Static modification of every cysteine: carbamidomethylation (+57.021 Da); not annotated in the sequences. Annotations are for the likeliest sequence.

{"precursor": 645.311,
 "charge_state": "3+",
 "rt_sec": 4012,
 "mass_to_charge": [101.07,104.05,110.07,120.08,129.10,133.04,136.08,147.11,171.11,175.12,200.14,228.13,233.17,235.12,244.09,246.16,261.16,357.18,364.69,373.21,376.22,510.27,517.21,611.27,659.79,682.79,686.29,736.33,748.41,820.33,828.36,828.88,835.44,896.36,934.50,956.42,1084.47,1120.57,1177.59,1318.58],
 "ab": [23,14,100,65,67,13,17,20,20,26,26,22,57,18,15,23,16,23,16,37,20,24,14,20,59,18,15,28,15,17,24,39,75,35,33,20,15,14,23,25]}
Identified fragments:
y1 +R: 175.12
y7: 956.42
y8 +Q: 1084.47
y9²⁺ +H: 611.27
y10 +P: 1318.58
y10²⁺: 659.79
b2 +LF: 261.16
y13-NH3²⁺: 828.88
a2: 233.17
int(PH): 235.12
imm(Q): 101.07
imm(H): 110.07
imm(F): 120.08
imm(C(cam)): 133.04
Likeliest peptide: LFQQVPHQFCNTVCR
Assignment confidence: highly likely, 90%
Share of listed intensity explained: 43%; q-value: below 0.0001; From protein: Protein mono-ADP-ribosyltransferase PARP9 (Parp9, Q8CAS9); Protein's organism: Mus musculus
Probably co-isolated: LGGEVSCLVAGTK/2 at m/z 645.84, with y1 147.11, b2 171.11, b3 228.13, b4 357.18, y4 376.22, y7 748.41, y8 835.44, y9 934.50, y11 1120.57, y12 1177.59

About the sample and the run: Sample: Mus musculus. The sample: genotype: wild type; health: healthy. The enzyme used for digestion was trypsin. Mass spectrometer Q Exactive HF-X, fragmentation HCD.